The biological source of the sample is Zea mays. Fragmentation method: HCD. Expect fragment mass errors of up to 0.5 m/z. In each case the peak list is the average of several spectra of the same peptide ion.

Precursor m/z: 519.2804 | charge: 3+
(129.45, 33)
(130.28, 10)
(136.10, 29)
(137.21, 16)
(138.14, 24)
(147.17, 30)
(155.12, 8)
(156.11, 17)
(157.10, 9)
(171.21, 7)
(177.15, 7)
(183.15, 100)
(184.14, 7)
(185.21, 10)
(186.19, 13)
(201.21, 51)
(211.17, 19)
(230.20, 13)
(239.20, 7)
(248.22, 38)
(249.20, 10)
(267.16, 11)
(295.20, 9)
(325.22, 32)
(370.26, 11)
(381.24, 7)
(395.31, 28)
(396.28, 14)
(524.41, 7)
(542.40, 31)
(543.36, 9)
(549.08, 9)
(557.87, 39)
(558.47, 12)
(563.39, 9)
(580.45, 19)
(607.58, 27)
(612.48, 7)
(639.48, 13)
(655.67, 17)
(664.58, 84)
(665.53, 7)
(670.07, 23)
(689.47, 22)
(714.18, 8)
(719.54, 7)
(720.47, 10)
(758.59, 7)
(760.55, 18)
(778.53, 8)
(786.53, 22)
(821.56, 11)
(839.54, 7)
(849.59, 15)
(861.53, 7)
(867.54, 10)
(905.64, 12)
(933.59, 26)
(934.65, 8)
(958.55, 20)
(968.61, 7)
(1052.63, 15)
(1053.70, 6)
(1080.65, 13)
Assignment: EVNVRPTAFFFTK
Probability correct: 0.99
Alternative assignments: none
Calculated mass: 1554.8195 Da
Bonds covered: 12 of 12
Residues whose order the peaks leave open: none
Annotation:
(129.45, 33) = unassigned
(130.28, 10) = unassigned
(136.10, 29) = unassigned
(137.21, 16) = unassigned
(138.14, 24) = unassigned
(147.17, 30) = y1
(155.12, 8) = unassigned
(156.11, 17) = unassigned
(157.10, 9) = unassigned
(171.21, 7) = unassigned
(177.15, 7) = unassigned
(183.15, 100) = unassigned
(184.14, 7) = unassigned
(185.21, 10) = unassigned
(186.19, 13) = unassigned
(201.21, 51) = a2
(211.17, 19) = b2-18
(230.20, 13) = y2-18
(239.20, 7) = unassigned
(248.22, 38) = y2
(249.20, 10) = unassigned
(267.16, 11) = unassigned
(295.20, 9) = unassigned
(325.22, 32) = b3-18
(370.26, 11) = unassigned
(381.24, 7) = unassigned
(395.31, 28) = y3
(396.28, 14) = unassigned
(524.41, 7) = y4-18
(542.40, 31) = y4
(543.36, 9) = y4 iso1
(549.08, 9) = unassigned
(557.87, 39) = y9^2
(558.47, 12) = unassigned
(563.39, 9) = unassigned
(580.45, 19) = b5-18
(607.58, 27) = y10^2
(612.48, 7) = unassigned
(639.48, 13) = unassigned
(655.67, 17) = unassigned
(664.58, 84) = y11^2
(665.53, 7) = unassigned
(670.07, 23) = unassigned
(689.47, 22) = y5
(714.18, 8) = y12^2
(719.54, 7) = unassigned
(720.47, 10) = unassigned
(758.59, 7) = unassigned
(760.55, 18) = y6
(778.53, 8) = b7-18
(786.53, 22) = unassigned
(821.56, 11) = unassigned
(839.54, 7) = unassigned
(849.59, 15) = unassigned
(861.53, 7) = y7
(867.54, 10) = b8
(905.64, 12) = unassigned
(933.59, 26) = unassigned
(934.65, 8) = unassigned
(958.55, 20) = y8
(968.61, 7) = unassigned
(1052.63, 15) = unassigned
(1053.70, 6) = unassigned
(1080.65, 13) = unassigned